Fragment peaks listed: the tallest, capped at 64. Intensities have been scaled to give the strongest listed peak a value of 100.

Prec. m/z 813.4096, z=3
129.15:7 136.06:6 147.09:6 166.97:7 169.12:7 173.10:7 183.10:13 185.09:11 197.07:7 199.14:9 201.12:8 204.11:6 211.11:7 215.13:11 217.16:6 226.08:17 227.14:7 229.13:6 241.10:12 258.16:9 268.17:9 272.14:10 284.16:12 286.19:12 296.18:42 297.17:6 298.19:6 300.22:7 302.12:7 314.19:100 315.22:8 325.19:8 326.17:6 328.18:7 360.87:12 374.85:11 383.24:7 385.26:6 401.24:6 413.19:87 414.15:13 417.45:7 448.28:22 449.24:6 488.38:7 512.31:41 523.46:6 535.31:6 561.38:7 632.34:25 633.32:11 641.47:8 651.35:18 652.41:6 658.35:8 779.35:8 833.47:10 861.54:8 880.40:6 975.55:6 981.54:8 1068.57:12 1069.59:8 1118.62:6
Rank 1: TRPGAVS(ph)PLNSPLSTTFPSPFGK, highly likely or TRPGAVSPLNS(ph)PLSTTFPSPFGK, less likely
Mods: phosphorylation on S7; Calculated monoisotopic mass: 2437.2043 Da; Matched intensity: 26%; Protein: Triple functional domain protein (Trio, Q0KL02); Residues: 2452-2474; Species: Mus musculus; Neutral mass: 2437.207 Da
Fragment assignments for the leading candidate: {"632.34": "y6", "448.28": "y4", "651.35": "b7-H3PO4", "1068.57": "y10", "241.10": "b2-NH3", "633.32": "y6 13C", "374.85": "b8-H3PO4²⁺", "258.16": "b2", "268.17": "y5²⁺", "779.35": "y7", "861.54": "b9-H3PO4", "981.54": "y9", "129.15": "y1-H2O", "488.38": "b10-H3PO4²⁺", "204.11": "y2", "449.24": "y4 13C", "975.55": "b10-H3PO4", "880.40": "y8", "535.31": "y5", "652.41": "b7-H3PO4 13C", "147.09": "y1"}

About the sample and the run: The sample material stems from Mus musculus. Mass spectrometer used: Orbitrap Fusion Lumos. Fragment masses are of low resolution, good to about 0.5 m/z.